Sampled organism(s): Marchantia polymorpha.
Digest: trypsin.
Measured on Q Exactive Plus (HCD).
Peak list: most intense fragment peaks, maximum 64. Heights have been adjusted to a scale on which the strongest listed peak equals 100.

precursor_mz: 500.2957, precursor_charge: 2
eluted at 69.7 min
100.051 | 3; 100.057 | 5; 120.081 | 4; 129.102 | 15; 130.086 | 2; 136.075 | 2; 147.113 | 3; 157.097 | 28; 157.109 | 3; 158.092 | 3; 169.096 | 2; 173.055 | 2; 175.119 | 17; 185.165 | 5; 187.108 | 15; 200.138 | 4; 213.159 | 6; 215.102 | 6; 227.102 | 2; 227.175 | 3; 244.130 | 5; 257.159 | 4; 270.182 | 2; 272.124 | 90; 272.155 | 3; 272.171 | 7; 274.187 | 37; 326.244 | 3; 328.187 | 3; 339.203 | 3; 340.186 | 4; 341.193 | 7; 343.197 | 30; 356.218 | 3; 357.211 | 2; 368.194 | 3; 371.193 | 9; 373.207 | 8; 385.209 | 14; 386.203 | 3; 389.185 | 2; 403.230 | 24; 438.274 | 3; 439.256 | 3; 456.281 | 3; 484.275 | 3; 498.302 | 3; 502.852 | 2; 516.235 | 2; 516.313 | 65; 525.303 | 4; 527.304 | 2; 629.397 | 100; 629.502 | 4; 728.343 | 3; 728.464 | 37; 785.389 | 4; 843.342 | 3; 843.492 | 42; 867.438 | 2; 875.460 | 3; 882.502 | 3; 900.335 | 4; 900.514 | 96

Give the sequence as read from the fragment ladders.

Precursor at m/z 500.2957 and 2+, hence neutral mass 998.577 Da.

Here is the y series, read from the C-terminus and starting from water plus a proton (19.018):
y1 175.119: +156.101 = R
y2 274.187: +99.068 = V
y3 403.230: +129.043 = E
y4 516.313: +113.083 = L/I
y5 629.397: +113.084 = L/I
y6 728.464: +99.067 = V
y7 843.492: +115.028 = D
y8 900.514: +57.022 = G
Intact peptide (MH+) less the final y ion: 99.07 = V

b series, read from the N-terminus, starting from a proton (1.007):
b ion 157.097: +156.090 = maybe R, or G + V; order not shown
b ion 272.124: +115.027 = D
b ion 371.193: +99.069 = V
b ion 484.275: +113.082 = L/I

Peptide: VGDVLLEVR | calculated mass: 998.576 Da. Note that the steps do not separate L from I.

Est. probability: 99%
Peak assignments:
- y1, 175.119
- y2, 274.187
- y3, 403.230
- y4, 516.313
- y5, 629.397
- y6, 728.464
- y7, 843.492
- y8, 900.514
- b2, 157.097
- b3, 272.124
- b4, 371.193
- b5, 484.275
- y1-H2O, 157.109
- y1-NH3, 158.092
- y2-NH3, 257.159
- y3-NH3, 386.203
- y4-H2O, 498.302
- y8-H2O, 882.502
- a2, 129.102
- a3, 244.130
- a4, 343.197
- a5, 456.281
- int(GD), 173.055
- int(VL-CO), 185.165
- int(DV-CO), 187.108
- int(VL), 213.159
- int(DV), 215.102
- int(LL), 227.175
- int(VLL), 326.244
- int(DVL), 328.187
- int(LLE), 356.218
- int(GDVL), 385.209